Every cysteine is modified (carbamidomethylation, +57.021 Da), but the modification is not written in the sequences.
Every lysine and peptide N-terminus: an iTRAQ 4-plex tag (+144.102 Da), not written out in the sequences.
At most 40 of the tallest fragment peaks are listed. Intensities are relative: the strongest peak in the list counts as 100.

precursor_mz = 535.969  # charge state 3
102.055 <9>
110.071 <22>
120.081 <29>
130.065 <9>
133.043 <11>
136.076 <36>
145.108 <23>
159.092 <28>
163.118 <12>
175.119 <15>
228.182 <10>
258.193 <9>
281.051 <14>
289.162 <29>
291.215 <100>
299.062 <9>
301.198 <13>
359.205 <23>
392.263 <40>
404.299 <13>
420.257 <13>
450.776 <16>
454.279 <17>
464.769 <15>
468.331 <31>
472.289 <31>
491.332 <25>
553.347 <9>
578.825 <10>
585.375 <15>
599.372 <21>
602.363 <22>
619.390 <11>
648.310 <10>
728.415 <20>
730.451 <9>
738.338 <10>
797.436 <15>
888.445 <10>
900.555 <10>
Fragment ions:
m/z 291.215: y1
m/z 392.263: y2
m/z 491.332: y3
m/z 619.390: y4
m/z 258.193: b1
m/z 468.331: b3
m/z 599.372: b4
m/z 728.415: b5
m/z 888.445: b6
m/z 602.363: y4-NH3
m/z 102.055: imm E
m/z 133.043: imm C(cam)
m/z 145.108: tag ion
Best match: LPLMECVQVTK
Match confidence: firm
Calculated mass: 1604.8874 Da | Bond coverage: 9 of 10 | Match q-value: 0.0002 | Measured neutral mass: 1604.885 Da

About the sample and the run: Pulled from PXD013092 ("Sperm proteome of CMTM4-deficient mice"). organism=Mus musculus. Enzyme: trypsin. Data were collected on Q Exactive.